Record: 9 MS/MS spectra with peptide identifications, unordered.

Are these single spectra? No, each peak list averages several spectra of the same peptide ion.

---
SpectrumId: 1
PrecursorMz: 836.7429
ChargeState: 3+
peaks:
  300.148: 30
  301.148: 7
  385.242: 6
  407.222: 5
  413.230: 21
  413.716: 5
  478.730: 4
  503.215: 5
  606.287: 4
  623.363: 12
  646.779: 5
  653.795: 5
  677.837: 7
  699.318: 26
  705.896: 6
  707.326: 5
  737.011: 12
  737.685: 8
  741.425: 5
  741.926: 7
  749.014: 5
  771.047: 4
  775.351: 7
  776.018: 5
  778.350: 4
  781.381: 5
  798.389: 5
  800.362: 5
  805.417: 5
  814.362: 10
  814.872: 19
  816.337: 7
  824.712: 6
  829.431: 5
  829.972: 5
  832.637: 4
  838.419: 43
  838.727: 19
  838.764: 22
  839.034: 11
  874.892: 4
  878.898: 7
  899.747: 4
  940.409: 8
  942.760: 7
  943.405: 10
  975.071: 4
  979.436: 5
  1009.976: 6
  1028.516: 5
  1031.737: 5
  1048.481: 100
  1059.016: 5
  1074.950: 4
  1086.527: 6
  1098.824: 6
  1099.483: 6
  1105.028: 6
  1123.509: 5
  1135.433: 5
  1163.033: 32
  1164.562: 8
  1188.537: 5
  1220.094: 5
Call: ALDLPIEEPGRYDVDETEVYGK
Assignment confidence: probable
Backbone bonds with an ion: 8 of 21; Order taken from the database: A1-L2, P5-I6, P9-Y12, D13-V14, D15-K22
Assigned peaks: y8 (940.409), y14^2 (814.362), y15^2 (878.898), y16^2 (943.405), y18^2 (1048.481), y19^2 (1105.028), y19^3 (737.011), y20^3 (775.351), b3 (300.148), b4 (413.230), b6 (623.363), b12^2 (677.837), a4 (385.242), b3 isotope (301.148), y14^2 isotope (814.872)

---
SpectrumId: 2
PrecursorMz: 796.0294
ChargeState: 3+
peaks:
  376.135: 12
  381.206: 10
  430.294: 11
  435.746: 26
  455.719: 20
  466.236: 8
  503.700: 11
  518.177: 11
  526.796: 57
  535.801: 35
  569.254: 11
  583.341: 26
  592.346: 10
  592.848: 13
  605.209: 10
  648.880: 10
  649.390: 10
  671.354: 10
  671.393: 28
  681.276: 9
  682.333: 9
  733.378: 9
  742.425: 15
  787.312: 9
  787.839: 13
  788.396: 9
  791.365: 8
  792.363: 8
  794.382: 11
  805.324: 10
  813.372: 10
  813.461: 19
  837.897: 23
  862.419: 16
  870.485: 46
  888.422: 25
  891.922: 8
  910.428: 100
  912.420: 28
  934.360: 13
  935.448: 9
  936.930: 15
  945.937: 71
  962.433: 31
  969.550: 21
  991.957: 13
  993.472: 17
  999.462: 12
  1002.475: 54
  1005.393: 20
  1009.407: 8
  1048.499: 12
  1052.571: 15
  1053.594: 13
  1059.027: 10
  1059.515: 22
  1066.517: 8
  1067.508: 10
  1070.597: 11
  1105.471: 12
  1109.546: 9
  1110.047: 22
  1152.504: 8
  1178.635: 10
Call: C(cam)GWNSTVEAVSEGVPMIC(cam)HPR
Assignment confidence: secure
Backbone bonds with an ion: 11 of 20; Order taken from the database: C1-W3, T6-V7, V10-E12, G13-V14, C18-R21
Assigned peaks: y4 (569.254), y5 (682.333), y6 (813.372), y7 (910.428), y7^2 (455.719), y9 (1066.517), y14^2 (791.365), y18^2 (991.957), b4 (518.177), b5 (605.209), b7 (805.324), b8 (934.360), b9 (1005.393), b7-18 (787.312), a3 (376.135), y9 isotope (1067.508)

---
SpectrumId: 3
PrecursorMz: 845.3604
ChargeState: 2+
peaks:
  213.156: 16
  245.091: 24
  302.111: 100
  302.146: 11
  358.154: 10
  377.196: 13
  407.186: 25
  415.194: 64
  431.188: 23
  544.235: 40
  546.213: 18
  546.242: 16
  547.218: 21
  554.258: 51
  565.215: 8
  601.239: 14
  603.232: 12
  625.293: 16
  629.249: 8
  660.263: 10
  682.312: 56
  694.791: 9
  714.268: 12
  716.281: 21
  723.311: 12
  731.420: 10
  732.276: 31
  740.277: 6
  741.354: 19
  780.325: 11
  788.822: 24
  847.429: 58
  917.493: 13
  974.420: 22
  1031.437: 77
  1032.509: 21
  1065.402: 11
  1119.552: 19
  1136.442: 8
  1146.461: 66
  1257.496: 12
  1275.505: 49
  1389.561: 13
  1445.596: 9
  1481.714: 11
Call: (ac)-AMGLEDGEYGAFMEK
Assignment confidence: secure
Backbone bonds with an ion: 11 of 14; Order taken from the database: E8-Y9, M13-K15
Assigned peaks: y3 (407.186), y4 (554.258), y5 (625.293), y6 (682.312), y8 (974.420), y9 (1031.437), y10 (1146.461), y11 (1275.505), y12^2 (694.791), y13 (1445.596), y13^2 (723.311), y14^2 (788.822), b2 (245.091), b3 (302.111), b4 (415.194), b5 (544.235), b7 (716.281), b10 (1065.402), b11 (1136.442), y10-17^2 (565.215), y11-18 (1257.496), y11-18^2 (629.249), y14-17^2 (780.325), internal MGL (302.146), internal LED (358.154), internal MGLE (431.188)

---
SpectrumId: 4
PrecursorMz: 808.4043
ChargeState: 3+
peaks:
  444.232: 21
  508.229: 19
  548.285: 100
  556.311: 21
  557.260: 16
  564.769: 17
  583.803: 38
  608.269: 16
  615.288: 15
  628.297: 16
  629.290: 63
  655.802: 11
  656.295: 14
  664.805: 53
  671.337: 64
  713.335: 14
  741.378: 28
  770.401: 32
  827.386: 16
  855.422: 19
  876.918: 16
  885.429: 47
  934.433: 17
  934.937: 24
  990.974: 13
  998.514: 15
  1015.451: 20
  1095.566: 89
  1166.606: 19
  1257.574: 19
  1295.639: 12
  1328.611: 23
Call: DREGVALNC(cam)LEAPLDVDIPGGGR
Assignment confidence: secure
Backbone bonds with an ion: 14 of 22; Order taken from the database: D1-V5, P19-R23
Assigned peaks: y6 (556.311), y7 (671.337), y8 (770.401), y9 (885.429), y10 (998.514), y11 (1095.566), y11^2 (548.285), y12 (1166.606), y12^2 (583.803), y13 (1295.639), b5 (557.260), b6 (628.297), b7 (741.378), b8 (855.422), b9 (1015.451), b9^2 (508.229), b10^2 (564.769), b11 (1257.574), b11^2 (629.290), b12 (1328.611), b12^2 (664.805), b13^2 (713.335), b15^2 (827.386), b16^2 (876.918), b17^2 (934.433), b18^2 (990.974), b12-18^2 (655.802), b12-17^2 (656.295), b17^2 isotope (934.937)

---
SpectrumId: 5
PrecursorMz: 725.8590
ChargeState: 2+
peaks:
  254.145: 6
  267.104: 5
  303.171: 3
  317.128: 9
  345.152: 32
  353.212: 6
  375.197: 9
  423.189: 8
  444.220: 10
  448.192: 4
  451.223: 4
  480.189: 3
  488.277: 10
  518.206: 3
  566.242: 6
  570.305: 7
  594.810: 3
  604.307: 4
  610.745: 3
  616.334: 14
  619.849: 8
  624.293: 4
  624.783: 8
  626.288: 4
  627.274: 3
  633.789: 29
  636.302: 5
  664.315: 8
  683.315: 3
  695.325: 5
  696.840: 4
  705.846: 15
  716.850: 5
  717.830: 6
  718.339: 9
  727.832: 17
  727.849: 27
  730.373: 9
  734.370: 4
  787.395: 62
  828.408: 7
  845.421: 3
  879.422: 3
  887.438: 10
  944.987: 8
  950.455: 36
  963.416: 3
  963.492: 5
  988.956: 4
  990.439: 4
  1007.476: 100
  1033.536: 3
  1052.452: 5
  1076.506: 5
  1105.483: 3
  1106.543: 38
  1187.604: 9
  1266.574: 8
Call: ALC(cam)VGYGNQLAER
Assignment confidence: secure
Backbone bonds with an ion: 9 of 12; Order taken from the database: A1-L2, A11-R13
Assigned peaks: y3 (375.197), y4 (488.277), y5 (616.334), y6 (730.373), y7 (787.395), y8 (950.455), y9 (1007.476), y10 (1106.543), y11 (1266.574), y11^2 (633.789), b3 (345.152), b4 (444.220), b9 (963.416), b10 (1076.506), y9-17 (990.439), y11-18^2 (624.783), parent-18^2 (716.850), internal C(cam)VG (317.128), internal C(cam)VGY (480.189)

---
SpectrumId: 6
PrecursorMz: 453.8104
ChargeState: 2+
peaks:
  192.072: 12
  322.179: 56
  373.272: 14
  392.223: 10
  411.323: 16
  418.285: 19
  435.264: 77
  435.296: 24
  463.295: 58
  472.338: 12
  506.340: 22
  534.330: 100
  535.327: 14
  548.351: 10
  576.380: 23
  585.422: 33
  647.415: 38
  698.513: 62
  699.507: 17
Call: AHLLVLLK
Assignment confidence: secure
Backbone bonds with an ion: 6 of 7; Order taken from the database: L7-K8
Assigned peaks: y3 (373.272), y4 (472.338), y5 (585.422), y6 (698.513), y7^2 (418.285), b3 (322.179), b4 (435.264), b5 (534.330), b6 (647.415), a5 (506.340), internal HLLV (463.295), b5 isotope (535.327), y6 isotope (699.507)

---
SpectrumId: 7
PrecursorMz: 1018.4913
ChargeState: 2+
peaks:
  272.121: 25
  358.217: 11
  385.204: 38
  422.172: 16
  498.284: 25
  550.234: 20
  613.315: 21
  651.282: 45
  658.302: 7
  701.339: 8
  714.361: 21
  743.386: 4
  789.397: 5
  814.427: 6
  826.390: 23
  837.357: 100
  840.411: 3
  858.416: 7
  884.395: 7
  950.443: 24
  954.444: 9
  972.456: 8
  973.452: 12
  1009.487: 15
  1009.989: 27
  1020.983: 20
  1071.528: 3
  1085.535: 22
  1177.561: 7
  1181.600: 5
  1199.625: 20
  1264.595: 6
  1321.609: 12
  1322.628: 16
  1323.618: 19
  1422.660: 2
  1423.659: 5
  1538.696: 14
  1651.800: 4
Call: AEAIIDTGSN(deam)LIWTQC(cam)SR
Assignment confidence: secure
Backbone bonds with an ion: 12 of 17; Order taken from the database: A1-A3, G8-S9, C16-R18
Assigned peaks: y3 (422.172), y4 (550.234), y5 (651.282), y6 (837.357), y7 (950.443), y11 (1322.628), y12 (1423.659), y13 (1538.696), y14 (1651.800), y14^2 (826.390), b3 (272.121), b4 (385.204), b5 (498.284), b6 (613.315), b7 (714.361), b9 (858.416), b10 (973.452), b12 (1199.625), b9-18 (840.411), b12-18 (1181.600), parent-18^2 (1009.487), parent-17^2 (1009.989), y11 isotope (1323.618)

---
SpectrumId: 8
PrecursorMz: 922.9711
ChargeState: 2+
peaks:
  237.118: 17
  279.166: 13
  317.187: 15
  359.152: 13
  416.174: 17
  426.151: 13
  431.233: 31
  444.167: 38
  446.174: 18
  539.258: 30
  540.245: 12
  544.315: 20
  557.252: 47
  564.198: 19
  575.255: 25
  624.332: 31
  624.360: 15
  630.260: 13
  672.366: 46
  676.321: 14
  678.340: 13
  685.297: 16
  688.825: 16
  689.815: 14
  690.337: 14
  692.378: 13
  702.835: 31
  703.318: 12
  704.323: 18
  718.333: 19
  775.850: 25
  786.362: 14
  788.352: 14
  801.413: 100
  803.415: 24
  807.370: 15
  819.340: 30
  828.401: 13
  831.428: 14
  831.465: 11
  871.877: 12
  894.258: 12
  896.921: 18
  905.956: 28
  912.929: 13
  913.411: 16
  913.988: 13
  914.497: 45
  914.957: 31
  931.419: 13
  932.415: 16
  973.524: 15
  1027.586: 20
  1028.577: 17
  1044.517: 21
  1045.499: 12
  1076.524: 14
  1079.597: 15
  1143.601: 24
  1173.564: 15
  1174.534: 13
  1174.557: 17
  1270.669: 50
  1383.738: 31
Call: DASSTIQDLLEQLNAAR
Assignment confidence: secure
Backbone bonds with an ion: 10 of 16; Order taken from the database: D1-T5, A15-R17
Assigned peaks: y3 (317.187), y4 (431.233), y5 (544.315), y6 (672.366), y7 (801.413), y8 (914.497), y9 (1027.586), y11 (1270.669), y12 (1383.738), y12^2 (692.378), b6 (575.255), b7 (703.318), b9 (931.419), b10 (1044.517), b11 (1173.564), b5-18 (444.167), b6-18 (557.252), b7-18 (685.297), b9-18 (913.411), parent-18^2 (913.988), y9 isotope (1028.577), b11 isotope (1174.557)

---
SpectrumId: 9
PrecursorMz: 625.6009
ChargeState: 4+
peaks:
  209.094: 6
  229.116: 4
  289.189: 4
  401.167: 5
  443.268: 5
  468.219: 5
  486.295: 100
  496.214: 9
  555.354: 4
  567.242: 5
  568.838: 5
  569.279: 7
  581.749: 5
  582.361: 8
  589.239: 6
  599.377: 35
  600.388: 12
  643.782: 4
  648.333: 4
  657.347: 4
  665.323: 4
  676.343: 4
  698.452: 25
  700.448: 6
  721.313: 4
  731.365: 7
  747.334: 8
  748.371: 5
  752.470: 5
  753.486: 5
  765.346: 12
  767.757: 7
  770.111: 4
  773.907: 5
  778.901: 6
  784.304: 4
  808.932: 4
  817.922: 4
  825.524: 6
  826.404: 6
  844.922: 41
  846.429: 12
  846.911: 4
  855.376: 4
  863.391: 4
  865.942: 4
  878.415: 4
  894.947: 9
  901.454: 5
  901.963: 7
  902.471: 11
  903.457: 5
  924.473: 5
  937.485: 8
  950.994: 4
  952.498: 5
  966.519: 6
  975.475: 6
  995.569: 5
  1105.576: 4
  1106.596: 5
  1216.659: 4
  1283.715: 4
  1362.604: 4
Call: (ac)-ASASHAPTPLLKDELDIVIPTIR
Assignment confidence: probable
Backbone bonds with an ion: 10 of 22; Order taken from the database: A1-H5, P7-T8, P9-L10, L11-K12, D13-D16, P20-T21, I22-R23
Assigned peaks: y4 (486.295), y5 (599.377), y6 (698.452), y11 (1283.715), b5 (496.214), b6 (567.242), b8 (765.346), b10 (975.475), b12 (1216.659), b16^2 (844.922), b17^2 (901.454), b18^2 (950.994), b21^2 (1106.596), y5-17 (582.361), b8-18 (747.334), b13-18^2 (657.347), b15-17^2 (778.901), a5 (468.219), internal LD (229.116), y5 isotope (600.388), b17^2 isotope (901.963), b17^2 2nd isotope (902.471)

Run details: Species sampled: Zea mays. Spectra were acquired by CID fragmentation.